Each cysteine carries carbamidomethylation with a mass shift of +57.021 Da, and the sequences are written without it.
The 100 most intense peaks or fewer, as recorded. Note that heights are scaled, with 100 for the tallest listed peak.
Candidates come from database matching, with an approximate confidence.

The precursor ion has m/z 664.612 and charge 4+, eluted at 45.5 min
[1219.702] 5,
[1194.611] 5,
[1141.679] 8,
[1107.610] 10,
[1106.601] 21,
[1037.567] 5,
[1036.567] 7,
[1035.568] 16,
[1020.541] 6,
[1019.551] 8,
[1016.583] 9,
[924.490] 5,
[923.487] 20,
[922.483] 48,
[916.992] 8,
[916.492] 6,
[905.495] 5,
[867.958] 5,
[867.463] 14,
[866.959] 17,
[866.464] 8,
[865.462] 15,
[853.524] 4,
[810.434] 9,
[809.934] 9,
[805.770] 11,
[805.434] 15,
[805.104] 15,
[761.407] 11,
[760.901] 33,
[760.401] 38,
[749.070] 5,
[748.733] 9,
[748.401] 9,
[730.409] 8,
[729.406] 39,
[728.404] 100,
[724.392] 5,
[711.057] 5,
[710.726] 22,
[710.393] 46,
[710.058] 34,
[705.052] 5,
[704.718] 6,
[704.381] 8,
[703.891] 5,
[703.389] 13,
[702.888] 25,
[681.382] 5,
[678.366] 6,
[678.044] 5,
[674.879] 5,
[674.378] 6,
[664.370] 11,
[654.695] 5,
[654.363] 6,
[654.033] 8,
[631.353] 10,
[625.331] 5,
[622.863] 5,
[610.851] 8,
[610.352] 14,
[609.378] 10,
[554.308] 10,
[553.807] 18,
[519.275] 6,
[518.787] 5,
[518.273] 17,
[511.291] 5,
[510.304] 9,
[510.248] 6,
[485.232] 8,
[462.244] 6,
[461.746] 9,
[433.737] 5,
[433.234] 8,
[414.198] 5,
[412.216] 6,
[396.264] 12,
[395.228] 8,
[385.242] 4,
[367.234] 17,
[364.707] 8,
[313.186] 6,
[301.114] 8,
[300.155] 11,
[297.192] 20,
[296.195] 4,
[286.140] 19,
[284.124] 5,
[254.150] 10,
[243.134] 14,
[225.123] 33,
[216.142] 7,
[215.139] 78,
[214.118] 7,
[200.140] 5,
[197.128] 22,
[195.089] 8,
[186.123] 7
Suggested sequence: ELGLDPAKVNVN(+0.98)GGAIAIGHPIGASGAR
Posterior probability: 99%
PTMs: deamidation on N12; Molecular formula: C115H191N35O37; Monoisotopic mass: 2654.4140 Da; Intensity explained: 85%; Cleavages seen: 19 of 27; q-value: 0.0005; Protein: Acetyl-CoA acetyltransferase (CCNA_00544, A0A0H3C5Q0); Organism: Caulobacter vibrioides; Order not shown by the fragments: E1-L2, P6-A7, G14-A15, G23-R28
Fragment annotation: 186.123 [VN-CO internal], 195.089 [GH internal], 200.140 [AK internal], 214.118 [VN internal], 215.139 [a2], 216.142 [a2+i], 225.123 [b2-H2O], 243.134 [b2], 284.124 [DPA internal], 286.140 [GLD internal], 297.192 [PAK internal], 300.155 [b3], 301.114 [N(+0.98)GGA internal], 313.186 [VNV internal], 364.707 [y8^2], 395.228 [b4-H2O], 396.264 [PAKV internal], 412.216 [DPAK internal], 433.234 [y9^2], 433.737 [y9^2+i], 461.746 [y10^2], 462.244 [y10^2+i], 510.304 [PAKVN internal], 518.273 [y6], 519.275 [y6+i], 553.807 [y12^2], 554.308 [y12^2+i], 610.352 [y13^2], 610.851 [y13^2+i], 631.353 [y7], 654.033 [y21^3], 654.363 [y21^3+i], 654.695 [y21^3+2i], 674.378 [y15^2], 674.879 [y15^2+i], 702.888 [y16^2], 703.389 [y16^2+i], 703.891 [y16^2+2i], 710.058 [y23^3], 710.393 [y23^3+i], 710.726 [y23^3+2i], 711.057 [y23^3+3i], 728.404 [y8], 729.406 [y8+i], 730.409 [y8+2i], 748.401 [y24^3], 748.733 [y24^3+i], 749.070 [y24^3+2i], 760.401 [y17^2], 760.901 [y17^2+i], 761.407 [y17^2+2i], 805.104 [y26^3], 805.434 [y26^3+i], 805.770 [y26^3+2i], 809.934 [y18^2], 810.434 [y18^2+i], 865.462 [y9], 866.464 [y9+i], 866.959 [y19^2], 867.463 [y19^2+i], 867.958 [y19^2+2i], 916.492 [y20^2], 916.992 [y20^2+i], 922.483 [y10], 923.487 [y10+i], 924.490 [y10+2i], 1019.551 [b10-H2O], 1020.541 [b10-NH3], 1035.568 [y11], 1036.567 [y11+i], 1037.567 [y11+2i], 1106.601 [y12], 1107.610 [y12+i], 1219.702 [y13]

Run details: The sample comes from Caulobacter vibrioides. Sample conditions: strain: NA1000 derivative; material: cells; extract: anti-FLAG co-immunoprecipitation after formaldehyde crosslinking. For digestion, trypsin was used. Fragment spectra were generated by HCD and measured on Q Exactive Plus.